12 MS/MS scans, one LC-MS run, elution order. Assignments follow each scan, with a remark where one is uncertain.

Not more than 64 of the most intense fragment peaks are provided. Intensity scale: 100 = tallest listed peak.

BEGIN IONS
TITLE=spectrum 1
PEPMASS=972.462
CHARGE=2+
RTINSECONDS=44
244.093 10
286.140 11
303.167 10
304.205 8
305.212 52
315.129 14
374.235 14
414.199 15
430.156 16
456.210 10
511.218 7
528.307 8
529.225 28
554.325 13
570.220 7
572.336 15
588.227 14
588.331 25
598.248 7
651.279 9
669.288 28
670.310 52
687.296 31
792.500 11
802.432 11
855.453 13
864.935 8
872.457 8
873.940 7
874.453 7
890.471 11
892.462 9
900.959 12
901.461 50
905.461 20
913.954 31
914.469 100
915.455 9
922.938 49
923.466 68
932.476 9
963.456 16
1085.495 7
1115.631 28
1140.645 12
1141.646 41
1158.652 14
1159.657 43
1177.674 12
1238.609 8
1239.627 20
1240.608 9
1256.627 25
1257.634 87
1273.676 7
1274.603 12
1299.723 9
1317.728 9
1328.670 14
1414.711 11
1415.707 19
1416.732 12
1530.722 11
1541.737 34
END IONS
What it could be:
#1 VGEQDSAPTQEK(+4.03)PTS(+79.97)PGK(+4.03), probability 0.98
Modifications: a SILAC label on K12, phosphorylation on S15 and a SILAC label on K18 | Cleavages seen: 9 of 17 | Protein's organism: Homo sapiens
Fragment matches:
305.21 y3
670.31 y6
802.43 y7
1257.63 y11
1328.67 y12
1415.71 y13
1530.72 y14
922.94 y17²⁺
286.14 b3
414.20 b4
529.23 b5
687.30 b7
374.24 y4-H3PO4
572.34 y6-H3PO4
1159.66 y11-H3PO4
1239.63 y11-H2O
1240.61 y11-NH3
1317.73 y13-H3PO4
873.94 y17-H3PO4²⁺
511.22 b5-H2O
598.25 b6-H2O
669.29 b7-H2O
1541.74 b15-H3PO4
963.46 precursor-H2O²⁺
244.09 int QD
315.13 int GEQ
430.16 int GEQD
456.21 int PTQE
588.33 int PTQEK(+4.03)

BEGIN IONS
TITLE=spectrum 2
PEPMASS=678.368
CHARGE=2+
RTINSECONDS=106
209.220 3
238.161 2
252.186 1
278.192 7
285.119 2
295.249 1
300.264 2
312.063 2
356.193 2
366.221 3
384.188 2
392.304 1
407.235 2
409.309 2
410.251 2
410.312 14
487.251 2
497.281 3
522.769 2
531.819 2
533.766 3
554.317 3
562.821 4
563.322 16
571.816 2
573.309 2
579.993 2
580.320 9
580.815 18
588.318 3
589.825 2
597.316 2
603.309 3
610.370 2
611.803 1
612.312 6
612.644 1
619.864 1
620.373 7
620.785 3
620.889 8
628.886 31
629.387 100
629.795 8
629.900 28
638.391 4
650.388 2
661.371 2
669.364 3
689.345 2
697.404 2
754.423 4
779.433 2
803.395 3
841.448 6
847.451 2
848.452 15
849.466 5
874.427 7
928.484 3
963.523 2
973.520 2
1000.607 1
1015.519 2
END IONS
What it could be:
#1 R(+6.02)K(+4.03)PEEES(+79.97)PR(+6.02)K(+4.03), probability 0.75
#2 other, probability 0.25
Fragment matches:
410.31 y3
597.32 y9²⁺
295.25 b2
392.30 b3
650.39 b5
779.43 b6
603.31 b9²⁺
963.52 y8-H3PO4
848.45 b7-H3PO4
554.32 b9-H3PO4²⁺
629.39 precursor-H3PO4²⁺
669.36 precursor-H2O²⁺

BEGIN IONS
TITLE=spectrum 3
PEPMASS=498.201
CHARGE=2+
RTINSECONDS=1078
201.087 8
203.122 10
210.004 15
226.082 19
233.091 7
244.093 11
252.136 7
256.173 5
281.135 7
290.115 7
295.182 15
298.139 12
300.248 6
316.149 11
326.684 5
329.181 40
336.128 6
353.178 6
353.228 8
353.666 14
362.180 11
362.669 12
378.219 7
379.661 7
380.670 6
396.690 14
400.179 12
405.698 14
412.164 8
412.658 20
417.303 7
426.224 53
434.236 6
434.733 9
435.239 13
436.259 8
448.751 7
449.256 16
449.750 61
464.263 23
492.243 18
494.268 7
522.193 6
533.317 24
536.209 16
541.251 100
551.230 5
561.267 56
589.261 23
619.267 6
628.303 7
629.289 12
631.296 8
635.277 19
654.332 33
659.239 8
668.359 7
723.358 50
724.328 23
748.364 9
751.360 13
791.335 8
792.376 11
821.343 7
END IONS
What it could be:
#1 SSS(+79.97)LDMNR(+6.02), probability 0.95
Modifications: phosphorylation on S3 and a heavy SILAC label on R8 | Cleavages seen: 5 of 7 | Protein's organism: Homo sapiens
Fragment matches:
295.18 y2
426.22 y3
541.25 y4
654.33 y5
821.34 y6
723.36 y6-H3PO4
362.18 y6-H3PO4²⁺
405.70 y7-H3PO4²⁺
244.09 b3-H3PO4

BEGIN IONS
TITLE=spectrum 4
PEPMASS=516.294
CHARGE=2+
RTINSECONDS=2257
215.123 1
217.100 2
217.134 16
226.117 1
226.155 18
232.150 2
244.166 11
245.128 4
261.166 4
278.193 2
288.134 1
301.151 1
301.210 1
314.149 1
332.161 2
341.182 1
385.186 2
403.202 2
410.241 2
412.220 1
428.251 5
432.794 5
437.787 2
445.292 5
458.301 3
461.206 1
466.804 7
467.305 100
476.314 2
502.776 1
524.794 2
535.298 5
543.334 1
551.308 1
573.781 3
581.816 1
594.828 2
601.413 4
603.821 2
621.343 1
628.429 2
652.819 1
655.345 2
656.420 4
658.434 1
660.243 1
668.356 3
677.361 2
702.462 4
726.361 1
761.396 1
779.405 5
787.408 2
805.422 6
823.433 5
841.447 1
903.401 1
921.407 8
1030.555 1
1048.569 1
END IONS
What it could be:
#1 S(+79.97)R(+6.02)TPLLPR(+6.02), probability 0.85
#2 other, probability 0.15
Modifications: phosphorylation on S1, a heavy SILAC label on R2 and a heavy SILAC label on R8 | Cleavages seen: 4 of 7 | Protein's organism: Homo sapiens
Fragment matches:
278.19 y2
601.41 y5
301.21 y5²⁺
702.46 y6
432.79 y7²⁺
261.17 y2-NH3
232.15 b2-H3PO4
543.33 b5-H3PO4
656.42 b6-H3PO4
467.31 precursor-H3PO4²⁺

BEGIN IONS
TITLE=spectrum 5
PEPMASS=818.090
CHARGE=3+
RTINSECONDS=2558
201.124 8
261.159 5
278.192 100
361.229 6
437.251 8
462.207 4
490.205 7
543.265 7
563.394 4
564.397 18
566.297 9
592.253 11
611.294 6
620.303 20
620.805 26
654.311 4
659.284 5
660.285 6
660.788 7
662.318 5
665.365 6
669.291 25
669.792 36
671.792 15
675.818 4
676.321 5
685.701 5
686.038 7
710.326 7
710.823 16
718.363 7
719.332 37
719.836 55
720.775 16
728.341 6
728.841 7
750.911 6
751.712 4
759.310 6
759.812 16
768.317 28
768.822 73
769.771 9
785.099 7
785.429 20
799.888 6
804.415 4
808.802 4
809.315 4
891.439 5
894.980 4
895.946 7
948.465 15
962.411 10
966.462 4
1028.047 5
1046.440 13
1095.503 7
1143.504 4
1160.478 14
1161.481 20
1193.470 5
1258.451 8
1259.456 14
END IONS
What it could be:
#1 SLVHEVGK(+4.03)PPQDVTDDS(+79.97)PPSK(+4.03)K(+4.03), probability 0.55
#2 SLVHEVGK(+4.03)PPQDVT(+79.97)DDSPPSK(+4.03)K(+4.03), probability 0.10
#3 other, probability 0.35
Positional isomers that this scan does not fully resolve.
Fragment matches for the first candidate:
564.40 y5
799.89 y14²⁺
718.36 y19³⁺
201.12 b2
437.25 b4
566.30 b5
665.37 b6
1028.05 y19-H3PO4²⁺
895.95 b17-H3PO4²⁺
785.43 precursor-H3PO4³⁺

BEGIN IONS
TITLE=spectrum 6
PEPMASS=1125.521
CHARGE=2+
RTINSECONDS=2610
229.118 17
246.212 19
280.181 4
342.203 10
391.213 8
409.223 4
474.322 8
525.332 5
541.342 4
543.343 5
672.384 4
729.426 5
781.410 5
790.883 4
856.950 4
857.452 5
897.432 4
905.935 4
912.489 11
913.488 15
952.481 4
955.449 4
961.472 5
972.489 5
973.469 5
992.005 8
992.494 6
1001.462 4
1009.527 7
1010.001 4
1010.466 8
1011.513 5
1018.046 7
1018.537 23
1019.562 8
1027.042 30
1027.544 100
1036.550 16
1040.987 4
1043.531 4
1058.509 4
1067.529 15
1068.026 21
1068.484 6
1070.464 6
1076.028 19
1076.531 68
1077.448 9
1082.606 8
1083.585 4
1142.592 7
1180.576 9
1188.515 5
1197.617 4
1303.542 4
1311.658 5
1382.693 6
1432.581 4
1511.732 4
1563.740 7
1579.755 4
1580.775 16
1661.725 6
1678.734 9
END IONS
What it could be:
#1 VELK(+4.03)S(+79.97)EANDAVNS(+79.97)STK(+4.03)EEK(+4.03), probability 0.90
#2 VELK(+4.03)S(+79.97)EANDAVNSS(+79.97)TK(+4.03)EEK(+4.03), probability 0.05
Positional isomers that this scan does not fully resolve.
Modifications: a SILAC label on K4, phosphorylation on S5, phosphorylation on S13, a SILAC label on K16 and a SILAC label on K19 | Cleavages seen: 10 of 18 | Protein's organism: Homo sapiens
Fragment matches for the first candidate:
280.18 y2
409.22 y3
541.34 y4
729.43 y6
1010.47 y8
1180.58 y10
229.12 b2
342.20 b3
474.32 b4
955.45 b8
1070.46 b9
391.21 y3-H2O
912.49 y8-H3PO4
1197.62 y11-H3PO4
1311.66 y12-H3PO4
1382.69 y13-H3PO4
1511.73 y14-H3PO4
1678.73 y15-H3PO4
905.94 y16-H3PO4²⁺
543.34 b5-H3PO4
672.38 b6-H3PO4
972.49 b9-H3PO4
1043.53 b10-H3PO4
1142.59 b11-H3PO4
1001.46 b18-H3PO4²⁺
1076.53 precursor-H3PO4²⁺

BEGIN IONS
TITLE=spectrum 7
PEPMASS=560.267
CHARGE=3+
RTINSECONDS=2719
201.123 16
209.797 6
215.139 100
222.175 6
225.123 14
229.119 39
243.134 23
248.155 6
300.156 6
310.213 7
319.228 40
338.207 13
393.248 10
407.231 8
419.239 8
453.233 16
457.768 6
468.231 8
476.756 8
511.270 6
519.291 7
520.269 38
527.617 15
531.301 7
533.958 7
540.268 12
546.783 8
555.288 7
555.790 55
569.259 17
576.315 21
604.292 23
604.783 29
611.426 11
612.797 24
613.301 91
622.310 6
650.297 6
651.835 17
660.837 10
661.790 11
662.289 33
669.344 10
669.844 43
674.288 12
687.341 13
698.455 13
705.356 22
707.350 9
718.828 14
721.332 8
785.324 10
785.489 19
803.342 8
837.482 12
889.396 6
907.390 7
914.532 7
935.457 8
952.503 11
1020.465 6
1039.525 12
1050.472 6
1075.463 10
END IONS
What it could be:
#1 EIIDASDK(+4.03)EGMS(+79.97)PAK(+4.03), probability 0.99
Modifications: a SILAC label on K8, phosphorylation on S12 and a SILAC label on K15 | Cleavages seen: 10 of 14 | Protein's organism: Homo sapiens
Fragment matches:
222.18 y2
319.23 y3
674.29 y6
803.34 y7
935.46 y8
468.23 y8²⁺
1050.47 y9
569.26 y10²⁺
604.78 y11²⁺
662.29 y12²⁺
718.83 y13²⁺
243.13 b2
519.29 y5-H3PO4
576.32 y6-H3PO4
705.36 y7-H3PO4
785.32 y7-H2O
837.48 y8-H3PO4
419.24 y8-H3PO4²⁺
952.50 y9-H3PO4
476.76 y9-H3PO4²⁺
1039.53 y10-H3PO4
520.27 y10-H3PO4²⁺
555.79 y11-H3PO4²⁺
613.30 y12-H3PO4²⁺
669.84 y13-H3PO4²⁺
225.12 b2-H2O
338.21 b3-H2O
453.23 b4-H2O
215.14 a2
527.62 precursor-H3PO4³⁺
201.12 int ID-CO
229.12 int ID
248.16 int DK(+4.03)
300.16 int IDA

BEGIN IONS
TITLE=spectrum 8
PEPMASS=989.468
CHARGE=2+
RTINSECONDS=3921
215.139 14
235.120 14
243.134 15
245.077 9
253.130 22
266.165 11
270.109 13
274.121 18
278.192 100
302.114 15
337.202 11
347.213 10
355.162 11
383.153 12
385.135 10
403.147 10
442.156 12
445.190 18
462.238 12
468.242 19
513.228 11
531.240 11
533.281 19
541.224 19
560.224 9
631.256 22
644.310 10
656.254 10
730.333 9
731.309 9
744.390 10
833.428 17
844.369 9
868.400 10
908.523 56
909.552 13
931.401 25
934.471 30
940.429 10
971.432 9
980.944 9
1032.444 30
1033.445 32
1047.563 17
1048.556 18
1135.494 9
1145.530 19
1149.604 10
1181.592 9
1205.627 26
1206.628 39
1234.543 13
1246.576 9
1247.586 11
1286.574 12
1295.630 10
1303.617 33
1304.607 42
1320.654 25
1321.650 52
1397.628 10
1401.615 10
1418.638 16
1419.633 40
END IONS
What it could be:
#1 LEYNYNSHNVYIMADK(+4.03), probability 0.90
Modifications: a SILAC label on K16 | Cleavages seen: 7 of 15 | Protein's organism: Aequorea victoria
Fragment matches:
266.17 y2
337.20 y3
468.24 y4
744.39 y6
1181.59 y10
1295.63 y11
868.40 y14²⁺
243.13 b2
1234.54 b10
215.14 a2

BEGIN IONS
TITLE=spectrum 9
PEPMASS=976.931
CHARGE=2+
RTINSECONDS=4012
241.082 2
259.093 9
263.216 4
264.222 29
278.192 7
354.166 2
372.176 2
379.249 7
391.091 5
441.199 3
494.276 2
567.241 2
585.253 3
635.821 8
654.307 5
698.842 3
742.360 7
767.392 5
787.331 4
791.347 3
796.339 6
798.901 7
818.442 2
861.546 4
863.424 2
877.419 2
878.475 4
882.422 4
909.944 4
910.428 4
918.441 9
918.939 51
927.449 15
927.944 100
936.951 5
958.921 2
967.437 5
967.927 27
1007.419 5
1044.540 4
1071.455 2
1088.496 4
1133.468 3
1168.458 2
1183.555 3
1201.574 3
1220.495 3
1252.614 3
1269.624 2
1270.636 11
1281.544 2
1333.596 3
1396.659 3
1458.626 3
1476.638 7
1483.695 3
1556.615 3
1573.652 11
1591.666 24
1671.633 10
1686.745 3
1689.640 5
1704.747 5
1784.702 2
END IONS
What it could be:
#1 EEISGS(+79.97)PER(+6.02)DIC(+57.02)DDIK(+4.03), probability 0.98
Modifications: phosphorylation on S6, a heavy SILAC label on R9, carbamidomethylation on C12 and a SILAC label on K16 | Cleavages seen: 10 of 15 | Protein's organism: Homo sapiens
Fragment matches:
264.22 y2
379.25 y3
494.28 y4
654.31 y5
767.39 y6
882.42 y7
1044.54 y8
1270.64 y10
635.82 y10²⁺
791.35 y13²⁺
259.09 b2
372.18 b3
1071.46 b9
1689.64 b14
1252.61 y10-H2O
698.84 y12-H3PO4²⁺
742.36 y13-H3PO4²⁺
798.90 y14-H3PO4²⁺
863.42 y15-H3PO4²⁺
241.08 b2-H2O
354.17 b3-H2O
441.20 b4-H2O
585.25 b6-H3PO4
1088.50 b10-H3PO4
1168.46 b10-H2O
1201.57 b11-H3PO4
1281.54 b11-H2O
1476.64 b13-H3PO4
1556.62 b13-H2O
1591.67 b14-H3PO4
1671.63 b14-H2O
796.34 b14-H3PO4²⁺
1704.75 b15-H3PO4
1784.70 b15-H2O
927.94 precursor-H3PO4²⁺
967.93 precursor-H2O²⁺
391.09 int C(+57.02)DD

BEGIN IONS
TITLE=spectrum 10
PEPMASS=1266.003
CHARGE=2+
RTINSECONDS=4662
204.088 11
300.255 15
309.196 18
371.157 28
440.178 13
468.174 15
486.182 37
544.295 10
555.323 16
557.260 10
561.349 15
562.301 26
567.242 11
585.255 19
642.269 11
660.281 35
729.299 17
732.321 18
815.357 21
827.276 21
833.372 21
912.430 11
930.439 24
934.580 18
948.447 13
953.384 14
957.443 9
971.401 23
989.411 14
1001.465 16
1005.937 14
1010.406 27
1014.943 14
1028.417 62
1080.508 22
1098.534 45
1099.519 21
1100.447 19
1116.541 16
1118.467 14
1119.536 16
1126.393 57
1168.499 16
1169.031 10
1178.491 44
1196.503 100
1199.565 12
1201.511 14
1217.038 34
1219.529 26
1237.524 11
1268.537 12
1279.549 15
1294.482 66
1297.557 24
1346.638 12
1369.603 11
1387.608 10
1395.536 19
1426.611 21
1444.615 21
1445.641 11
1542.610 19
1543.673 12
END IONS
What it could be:
#1 ETSSPGTDDVFTPAPSDS(+79.97)PS(+79.97)SQR(+6.02), probability 0.80
#2 ETSSPGTDDVFTPAPSDS(+79.97)PSS(+79.97)QR(+6.02), probability 0.10
Positional isomers that this scan does not fully resolve.
Protein's organism: Homo sapiens
Fragment matches for the first candidate:
309.20 y2
827.28 y6
1126.39 y9
1294.48 y11
1395.54 y12
1542.61 y13
660.28 b7
989.41 b10
1237.52 b12
562.30 y5-H3PO4
729.30 y6-H3PO4
1028.42 y9-H3PO4
1196.50 y11-H3PO4
1297.56 y12-H3PO4
1444.62 y13-H3PO4
1543.67 y14-H3PO4
1014.94 y19-H3PO4²⁺
642.27 b7-H2O
971.40 b10-H2O
1118.47 b11-H2O
1219.53 b12-H2O
1387.61 b14-H2O
371.16 int PGTD
486.18 int PGTDD
585.26 int PGTDDV

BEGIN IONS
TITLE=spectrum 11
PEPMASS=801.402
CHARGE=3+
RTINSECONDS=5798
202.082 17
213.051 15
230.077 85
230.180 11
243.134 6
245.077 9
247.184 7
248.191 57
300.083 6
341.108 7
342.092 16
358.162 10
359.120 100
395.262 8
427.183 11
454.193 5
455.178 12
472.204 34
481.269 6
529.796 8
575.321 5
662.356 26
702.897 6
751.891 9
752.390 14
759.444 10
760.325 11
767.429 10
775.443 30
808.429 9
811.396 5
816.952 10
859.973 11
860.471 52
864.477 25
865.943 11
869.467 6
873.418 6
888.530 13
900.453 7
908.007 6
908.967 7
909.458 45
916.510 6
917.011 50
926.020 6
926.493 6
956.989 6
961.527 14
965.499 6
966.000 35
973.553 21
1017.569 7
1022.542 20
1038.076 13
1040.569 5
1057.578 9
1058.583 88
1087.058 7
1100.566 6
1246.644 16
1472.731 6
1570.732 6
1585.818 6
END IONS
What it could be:
#1 NDELLSDLT(+79.97)R(+6.02)TPPPPSSTFPK(+4.03), probability 0.75
#2 NDELLSDLTR(+6.02)T(+79.97)PPPPSSTFPK(+4.03), probability 0.25
Positional isomers that this scan does not fully resolve.
Protein's organism: Homo sapiens
Fragment matches for the first candidate:
248.19 y2
395.26 y3
767.43 y7
864.48 y8
961.53 y9
481.27 y9²⁺
1058.58 y10
529.80 y10²⁺
751.89 y13²⁺
808.43 y14²⁺
865.94 y15²⁺
909.46 y16²⁺
966.00 y17²⁺
1022.54 y18²⁺
1087.06 y19²⁺
230.08 b2
359.12 b3
472.20 b4
230.18 y2-H2O
1040.57 y10-H2O
702.90 y13-H3PO4²⁺
759.44 y14-H3PO4²⁺
816.95 y15-H3PO4²⁺
860.47 y16-H3PO4²⁺
900.45 y16-H2O²⁺
917.01 y17-H3PO4²⁺
956.99 y17-H2O²⁺
973.55 y18-H3PO4²⁺
1038.08 y19-H3PO4²⁺
213.05 b2-NH3
341.11 b3-H2O
342.09 b3-NH3
454.19 b4-H2O
455.18 b4-NH3
1246.64 b11-H3PO4
202.08 a2
243.13 int EL
245.08 int DE
358.16 int DEL
752.39 y13²⁺+i

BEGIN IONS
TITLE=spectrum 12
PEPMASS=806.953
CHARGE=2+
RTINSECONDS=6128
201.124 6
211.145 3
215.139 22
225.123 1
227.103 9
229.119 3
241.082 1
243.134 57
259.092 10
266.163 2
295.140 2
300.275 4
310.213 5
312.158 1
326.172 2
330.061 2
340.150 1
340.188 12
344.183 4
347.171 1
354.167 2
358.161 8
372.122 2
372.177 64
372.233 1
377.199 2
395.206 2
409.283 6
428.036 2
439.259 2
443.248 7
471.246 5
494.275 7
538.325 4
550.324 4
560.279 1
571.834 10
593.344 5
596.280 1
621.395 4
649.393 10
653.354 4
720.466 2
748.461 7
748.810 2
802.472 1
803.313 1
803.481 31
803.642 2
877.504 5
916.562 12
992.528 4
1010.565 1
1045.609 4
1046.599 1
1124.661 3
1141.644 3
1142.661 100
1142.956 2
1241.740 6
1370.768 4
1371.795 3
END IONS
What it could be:
#1 IEEVPELPLVVEDK(+4.03), probability 0.99
Modifications: a SILAC label on K14 | Cleavages seen: 10 of 13 | Protein's organism: Homo sapiens
Fragment matches:
266.16 y2
395.21 y3
494.28 y4
593.34 y5
803.48 y7
916.56 y8
1045.61 y9
1142.66 y10
571.83 y10²⁺
1241.74 y11
1370.77 y12
243.13 b2
372.18 b3
471.25 b4
377.20 y3-H2O
225.12 b2-H2O
354.17 b3-H2O
215.14 a2
344.18 a3
443.25 a4
201.12 int EV-CO
211.15 int LP
227.10 int PE
229.12 int EV
241.08 int EE-H2O
259.09 int EE
310.21 int PLV
326.17 int EVP
340.15 int EEV-H2O
340.19 int PEL
358.16 int EEV
409.28 int PLVV
538.33 int PLVVE
550.32 int PELPL
649.39 int PELPLV
653.35 int PLVVED

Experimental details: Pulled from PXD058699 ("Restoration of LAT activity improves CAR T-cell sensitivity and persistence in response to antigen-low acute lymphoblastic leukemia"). The sample derives from Homo sapiens. Experimental condition: strain: Jurkat (CD22BBz CAR clone) co-incubated with NALM6; material: cells; time: 15 min co-incubation; extract: phosphopeptides (TiO2 and Fe-NTA enrichment); fraction: high pH fraction 5. The digest was prepared with trypsin. Acquisition details: instrument Q Exactive HF-X, fragmentation HCD.